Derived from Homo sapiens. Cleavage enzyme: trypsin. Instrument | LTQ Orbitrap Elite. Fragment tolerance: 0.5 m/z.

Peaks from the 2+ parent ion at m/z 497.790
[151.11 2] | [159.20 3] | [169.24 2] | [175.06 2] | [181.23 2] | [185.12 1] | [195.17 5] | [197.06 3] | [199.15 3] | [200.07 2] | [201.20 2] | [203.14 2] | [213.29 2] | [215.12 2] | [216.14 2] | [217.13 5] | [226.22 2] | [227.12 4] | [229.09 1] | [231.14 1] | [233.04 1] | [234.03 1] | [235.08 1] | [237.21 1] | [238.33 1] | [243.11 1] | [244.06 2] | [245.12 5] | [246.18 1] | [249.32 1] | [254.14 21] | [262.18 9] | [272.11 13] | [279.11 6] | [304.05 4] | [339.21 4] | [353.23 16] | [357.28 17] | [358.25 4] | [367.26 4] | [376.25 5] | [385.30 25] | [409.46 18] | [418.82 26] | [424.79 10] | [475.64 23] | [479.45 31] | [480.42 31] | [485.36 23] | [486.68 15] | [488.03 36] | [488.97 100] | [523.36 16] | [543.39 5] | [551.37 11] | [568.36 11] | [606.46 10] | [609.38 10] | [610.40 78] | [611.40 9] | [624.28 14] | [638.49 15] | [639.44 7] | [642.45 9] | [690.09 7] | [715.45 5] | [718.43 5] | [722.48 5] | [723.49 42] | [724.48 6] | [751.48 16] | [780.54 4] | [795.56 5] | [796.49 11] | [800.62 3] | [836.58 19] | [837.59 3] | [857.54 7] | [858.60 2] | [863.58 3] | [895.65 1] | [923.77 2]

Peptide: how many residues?
Residue count: 10.

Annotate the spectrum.
y3 353.23 | y5 523.36 | y5 2+ 262.18 | y6 610.40 | y7 723.49 | y8 836.58 | y8 2+ 418.82 | b2 159.20 | b3 272.11 | b4 385.30 | b6 543.39 | b7 642.45 | b3-H2O 254.14 | b4-H2O 367.26 | a4 357.28 | precursor-H2O 2+ 488.97 | y6 isotope 611.40 | y7 isotope 724.48 | y8 isotope 837.59

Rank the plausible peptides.
  ASLISAVSDK[Label:2H(4)] (almost certain)

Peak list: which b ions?
b2, b3, b4, b6 and b7.

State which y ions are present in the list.
y3, y5, y6, y7 and y8.

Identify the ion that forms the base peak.
m/z 488.97: precursor-H2O 2+, the whole peptide after loss of water.

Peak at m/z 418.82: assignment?
That's y8 2+ at m/z 418.82, in other words the last 8 residues (LISAVSDK), charge 2+.